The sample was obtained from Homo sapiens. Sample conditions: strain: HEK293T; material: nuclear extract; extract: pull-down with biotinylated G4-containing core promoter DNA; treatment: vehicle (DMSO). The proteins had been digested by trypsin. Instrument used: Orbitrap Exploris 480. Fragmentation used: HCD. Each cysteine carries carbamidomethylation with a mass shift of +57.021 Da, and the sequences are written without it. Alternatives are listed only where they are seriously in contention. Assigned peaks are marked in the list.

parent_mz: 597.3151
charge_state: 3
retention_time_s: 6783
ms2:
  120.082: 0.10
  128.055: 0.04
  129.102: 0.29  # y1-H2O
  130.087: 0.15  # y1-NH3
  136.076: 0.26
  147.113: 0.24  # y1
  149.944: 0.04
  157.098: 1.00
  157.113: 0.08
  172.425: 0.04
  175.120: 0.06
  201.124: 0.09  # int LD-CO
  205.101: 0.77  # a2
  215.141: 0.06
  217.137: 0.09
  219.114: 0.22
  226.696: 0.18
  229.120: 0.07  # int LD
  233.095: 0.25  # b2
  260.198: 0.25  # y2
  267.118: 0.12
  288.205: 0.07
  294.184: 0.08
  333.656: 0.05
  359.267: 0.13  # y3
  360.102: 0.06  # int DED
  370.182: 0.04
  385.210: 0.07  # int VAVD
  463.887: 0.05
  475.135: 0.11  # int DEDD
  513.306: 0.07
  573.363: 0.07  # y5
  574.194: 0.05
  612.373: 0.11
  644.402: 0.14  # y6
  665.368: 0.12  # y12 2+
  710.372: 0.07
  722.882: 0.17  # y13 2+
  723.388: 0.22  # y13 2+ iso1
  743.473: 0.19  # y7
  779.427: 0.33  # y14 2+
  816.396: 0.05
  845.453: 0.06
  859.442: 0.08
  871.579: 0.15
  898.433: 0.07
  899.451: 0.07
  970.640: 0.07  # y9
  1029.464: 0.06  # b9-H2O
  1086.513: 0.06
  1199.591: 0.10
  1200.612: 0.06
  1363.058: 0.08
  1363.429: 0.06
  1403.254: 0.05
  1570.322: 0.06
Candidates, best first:
* TMLDEDDVKVAVDVLK [0.99]
Modifications: none
Monoisotopic mass: 1788.9179 Da
Protein: ATP-dependent RNA helicase DHX8 (DHX8, Q14562)
Protein positions: 132-147
Measured neutral mass: 1788.923 Da